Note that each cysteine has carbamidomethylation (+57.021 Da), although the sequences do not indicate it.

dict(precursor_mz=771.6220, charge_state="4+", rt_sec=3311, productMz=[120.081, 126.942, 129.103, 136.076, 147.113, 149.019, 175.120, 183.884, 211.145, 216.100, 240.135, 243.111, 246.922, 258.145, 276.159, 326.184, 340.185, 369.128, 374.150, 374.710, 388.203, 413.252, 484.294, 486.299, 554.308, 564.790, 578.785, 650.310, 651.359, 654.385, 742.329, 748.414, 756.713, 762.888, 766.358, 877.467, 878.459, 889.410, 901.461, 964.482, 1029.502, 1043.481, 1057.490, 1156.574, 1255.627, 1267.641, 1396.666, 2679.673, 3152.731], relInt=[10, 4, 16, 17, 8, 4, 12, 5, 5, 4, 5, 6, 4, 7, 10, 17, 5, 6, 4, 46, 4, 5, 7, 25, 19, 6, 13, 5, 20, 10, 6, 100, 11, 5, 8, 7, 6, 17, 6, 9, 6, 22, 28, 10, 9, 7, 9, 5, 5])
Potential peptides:
1. KNVAASQDDNIVLMNQYNTSEPPPNAPR, good
Modified residues: none
Formula: C130H207N39O46S
Calculated mass: 3082.4778 Da
Matched intensity: 56%
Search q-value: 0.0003
Precursor neutral mass: 3082.459 Da
Assignments: {"136.076": "imm(Y)", "175.120": "y1", "216.100": "internal SQ", "243.111": "internal NQ", "326.184": "y6 2+", "374.150": "internal MNQ", "374.710": "y7 2+", "413.252": "b4", "484.294": "b5", "554.308": "y5", "578.785": "b11 2+", "651.359": "y6", "748.414": "y7", "877.467": "y8", "964.482": "y9", "1043.481": "b10", "1156.574": "b11", "1255.627": "b12"}

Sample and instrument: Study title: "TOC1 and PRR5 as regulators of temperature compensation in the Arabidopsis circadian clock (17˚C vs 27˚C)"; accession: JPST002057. Sample from Arabidopsis thaliana. Digested with trypsin. Tandem mass spectra were obtained on Orbitrap Exploris 480 by means of HCD fragmentation.